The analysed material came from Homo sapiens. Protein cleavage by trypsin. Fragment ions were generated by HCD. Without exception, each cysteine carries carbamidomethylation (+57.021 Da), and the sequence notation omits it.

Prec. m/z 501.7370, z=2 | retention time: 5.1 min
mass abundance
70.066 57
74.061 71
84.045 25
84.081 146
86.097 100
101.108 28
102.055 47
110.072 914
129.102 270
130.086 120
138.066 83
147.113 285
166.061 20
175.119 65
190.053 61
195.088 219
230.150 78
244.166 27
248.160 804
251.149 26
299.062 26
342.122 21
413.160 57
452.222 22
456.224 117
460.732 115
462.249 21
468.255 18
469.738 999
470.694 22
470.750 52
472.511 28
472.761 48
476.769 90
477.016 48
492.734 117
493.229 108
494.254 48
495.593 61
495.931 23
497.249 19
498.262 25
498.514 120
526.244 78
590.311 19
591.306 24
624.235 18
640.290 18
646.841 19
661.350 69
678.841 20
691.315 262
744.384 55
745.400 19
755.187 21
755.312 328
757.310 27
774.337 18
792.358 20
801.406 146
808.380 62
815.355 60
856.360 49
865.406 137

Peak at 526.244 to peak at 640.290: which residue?
The distance between the peaks is 114.046, which fits the residue mass of asparagine (N), 114.043.

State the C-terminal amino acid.
Lysine [K].

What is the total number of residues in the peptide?
The peptide has 9 residues.

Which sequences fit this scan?
HGM(+15.99)ALNDTK
Estimated confidence: 99%

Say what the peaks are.
74.06: imm. T | 84.08: imm. K-NH3 | 86.10: imm. L/I | 101.11: imm. K | 110.07: imm. H | 129.10: y1-H2O | 130.09: y1-NH3 | 147.11: y1 | 195.09: b2 | 230.15: y2-H2O | 248.16: y2 | 342.12: b3 | 413.16: b4 | 469.74: precursor-CH4SO²⁺ | 492.73: precursor-H2O²⁺ | 526.24: b5 | 590.31: y5 | 640.29: b6 | 661.35: y6 | 691.32: b7-CH4SO | 744.38: y7-CH4SO | 755.31: b7 | 792.36: b8-CH4SO | 801.41: y8-CH4SO | 808.38: y7 | 856.36: b8 | 865.41: y8

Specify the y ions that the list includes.
y1, y2, y5, y6, y7 and y8.

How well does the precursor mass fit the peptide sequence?
The theoretical m/z is 501.7373, which gives an error of -0.6 ppm.

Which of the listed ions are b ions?
b2, b3, b4, b5, b6, b7 and b8.